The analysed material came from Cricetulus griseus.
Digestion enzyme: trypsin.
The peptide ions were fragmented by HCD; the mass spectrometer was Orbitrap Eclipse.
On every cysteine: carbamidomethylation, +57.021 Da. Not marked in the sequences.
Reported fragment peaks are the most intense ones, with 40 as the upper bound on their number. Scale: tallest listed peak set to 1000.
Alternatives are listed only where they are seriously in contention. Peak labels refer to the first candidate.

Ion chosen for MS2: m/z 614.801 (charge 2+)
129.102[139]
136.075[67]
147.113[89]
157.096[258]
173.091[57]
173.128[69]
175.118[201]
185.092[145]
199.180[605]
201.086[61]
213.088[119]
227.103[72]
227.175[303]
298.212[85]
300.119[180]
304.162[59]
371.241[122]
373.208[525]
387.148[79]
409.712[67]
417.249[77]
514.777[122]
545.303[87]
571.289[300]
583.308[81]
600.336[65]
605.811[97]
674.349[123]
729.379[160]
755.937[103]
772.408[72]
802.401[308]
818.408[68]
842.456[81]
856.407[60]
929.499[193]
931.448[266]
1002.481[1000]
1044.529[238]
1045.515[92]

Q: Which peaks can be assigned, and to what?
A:
147.113: y1
373.208: y3
600.336: y5
729.379: y6
842.456: y7
929.499: y8
1044.529: y9
571.289: y10(2+)
185.092: b2
300.119: b3
387.148: b4
856.407: b8
129.102: y1-H2O
583.308: y5-NH3
157.096: a2

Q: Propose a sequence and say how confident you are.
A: SPDSLENIPEK 0.99

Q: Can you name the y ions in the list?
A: y1, y3, y5, y6, y7, y8, y9 and y10.

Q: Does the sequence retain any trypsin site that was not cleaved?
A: Zero.

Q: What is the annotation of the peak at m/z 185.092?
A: The ion observed at m/z 185.092 is b2. It represents the first 2 residues (SP), charge 1+.